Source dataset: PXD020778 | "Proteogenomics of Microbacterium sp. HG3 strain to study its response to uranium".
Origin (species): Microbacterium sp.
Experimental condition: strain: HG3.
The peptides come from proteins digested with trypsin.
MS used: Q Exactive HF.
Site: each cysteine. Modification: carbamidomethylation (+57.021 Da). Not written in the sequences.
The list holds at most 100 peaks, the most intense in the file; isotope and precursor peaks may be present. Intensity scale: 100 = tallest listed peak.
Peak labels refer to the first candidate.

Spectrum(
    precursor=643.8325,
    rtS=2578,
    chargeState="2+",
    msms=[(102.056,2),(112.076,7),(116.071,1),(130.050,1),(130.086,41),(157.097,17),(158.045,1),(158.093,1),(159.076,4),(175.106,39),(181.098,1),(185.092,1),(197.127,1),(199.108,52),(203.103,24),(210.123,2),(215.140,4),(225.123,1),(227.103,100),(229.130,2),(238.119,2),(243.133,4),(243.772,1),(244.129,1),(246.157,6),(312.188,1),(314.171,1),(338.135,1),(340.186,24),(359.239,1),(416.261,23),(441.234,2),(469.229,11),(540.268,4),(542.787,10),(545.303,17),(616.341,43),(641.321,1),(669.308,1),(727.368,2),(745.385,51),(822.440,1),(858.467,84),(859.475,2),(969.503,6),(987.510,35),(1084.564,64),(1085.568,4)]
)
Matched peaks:
246.157 → y(2) +AR
359.239 → y(3) +L
416.261 → y(4) +G
545.303 → y(5) +E
616.341 → y(6) +A
745.385 → y(7) +E
858.467 → y(8) +L
987.510 → y(9) +E
1084.564 → y(10) +P
542.787 → y(10) 2+
203.103 → b(2) +TT
158.093 → y(1)-NH3
229.130 → y(2)-NH3
727.368 → y(7)-H2O
969.503 → y(9)-H2O
185.092 → b(2)-H2O
175.106 → a(2)
181.098 → int(TP-H2O)
199.108 → int(TP)
215.140 → int(EL-CO)
225.123 → int(EL-H2O)
227.103 → int(PE)
243.133 → int(EL)
314.171 → int(LEA)
340.186 → int(PEL)
441.234 → int(TPEL)
469.229 → int(PELE)
540.268 → int(PELEA)
669.308 → int(PELEAE)
102.056 → imm(E)
859.475 → y(8) iso1
1085.568 → y(10) iso1
Putative peptide: TTPELEAEGLAR (prob. 0.99)
Error: -0.7 ppm
Matched intensity: 88%
Backbone bonds with an ion: 9 of 11
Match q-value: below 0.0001
Order taken from the database: A11-R12